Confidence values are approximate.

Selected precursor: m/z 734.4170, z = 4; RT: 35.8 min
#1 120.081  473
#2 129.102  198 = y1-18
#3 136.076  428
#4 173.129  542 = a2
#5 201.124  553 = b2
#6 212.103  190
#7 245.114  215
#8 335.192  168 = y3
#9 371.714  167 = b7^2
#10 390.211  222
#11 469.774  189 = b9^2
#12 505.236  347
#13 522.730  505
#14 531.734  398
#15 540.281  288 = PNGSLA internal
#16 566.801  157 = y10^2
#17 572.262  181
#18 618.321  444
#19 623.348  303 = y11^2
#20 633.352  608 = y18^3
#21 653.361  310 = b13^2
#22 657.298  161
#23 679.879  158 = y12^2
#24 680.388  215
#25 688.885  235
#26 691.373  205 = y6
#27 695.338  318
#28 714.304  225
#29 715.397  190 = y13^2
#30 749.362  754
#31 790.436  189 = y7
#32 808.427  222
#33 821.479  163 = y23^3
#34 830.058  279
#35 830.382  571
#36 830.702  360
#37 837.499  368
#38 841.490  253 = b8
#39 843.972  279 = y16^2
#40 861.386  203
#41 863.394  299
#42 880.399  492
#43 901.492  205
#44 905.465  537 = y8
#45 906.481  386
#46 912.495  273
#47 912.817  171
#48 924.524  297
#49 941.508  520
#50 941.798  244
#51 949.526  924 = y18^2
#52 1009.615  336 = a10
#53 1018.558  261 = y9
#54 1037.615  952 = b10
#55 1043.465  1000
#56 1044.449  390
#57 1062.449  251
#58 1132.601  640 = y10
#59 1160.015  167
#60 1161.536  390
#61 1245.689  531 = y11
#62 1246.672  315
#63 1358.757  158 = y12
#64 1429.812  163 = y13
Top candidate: LSSNAIRVPVPNGSLAILNLDVNNKTSK (confidence 99%)
Molecular formula: C127H220N38O41; Monoisotopic mass: 2933.6298 Da; Error: +3.1 ppm; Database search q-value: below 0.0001; Protein: Glyceraldehyde-3-phosphate dehydrogenase, type I (Celly_0009, F0REQ2); Position in protein: 367-394; Neutral mass: 2933.639 Da; Order not fixed by the main ion series: L1-S2, S3-A5, I6-R7, P11-N12, S14-L15, N23-K25, T26-K28

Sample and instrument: Species in the dataset: Cellulophaga lytica and Pseudosulfitobacter pseudonitzschiae. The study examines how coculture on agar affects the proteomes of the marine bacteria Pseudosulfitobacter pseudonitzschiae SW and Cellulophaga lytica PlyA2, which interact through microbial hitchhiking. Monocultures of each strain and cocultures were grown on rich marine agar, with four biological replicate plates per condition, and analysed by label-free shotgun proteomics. The sample: material: cells from agar colonies; medium: RMAR agar (1.2% agar). Protease used: trypsin. The peptide ions were fragmented by HCD; the mass spectrometer was Orbitrap Exploris 480.